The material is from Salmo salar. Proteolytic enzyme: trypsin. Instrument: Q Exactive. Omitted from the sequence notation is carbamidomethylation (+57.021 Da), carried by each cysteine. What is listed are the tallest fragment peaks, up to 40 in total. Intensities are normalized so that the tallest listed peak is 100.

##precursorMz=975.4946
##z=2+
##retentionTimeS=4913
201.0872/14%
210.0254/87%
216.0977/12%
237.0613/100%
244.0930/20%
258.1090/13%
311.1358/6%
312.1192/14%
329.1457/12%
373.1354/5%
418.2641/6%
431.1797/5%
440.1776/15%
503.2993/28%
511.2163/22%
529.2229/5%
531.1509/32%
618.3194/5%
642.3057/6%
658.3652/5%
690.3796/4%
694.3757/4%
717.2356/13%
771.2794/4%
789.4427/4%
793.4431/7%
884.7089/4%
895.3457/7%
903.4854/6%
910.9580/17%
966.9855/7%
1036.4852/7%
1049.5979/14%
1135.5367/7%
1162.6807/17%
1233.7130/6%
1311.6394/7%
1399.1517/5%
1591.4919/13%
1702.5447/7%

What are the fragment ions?
418.2641 y_4; 694.3757 y_6 +FE; 793.4431 y_7 +V; 1049.5979 y_9 +KQ; 1162.6807 y_10 +L; 1233.7130 y_11 +A; 244.0930 b_2 +NE; 373.1354 b_3 +E; 903.4854 y_8-H2O; 771.2794 b_7-NH3; 216.0977 a_2; 966.9855 prec-NH3(2+)

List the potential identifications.
NEEENTALKQVFEGTLK (prob. 0.99)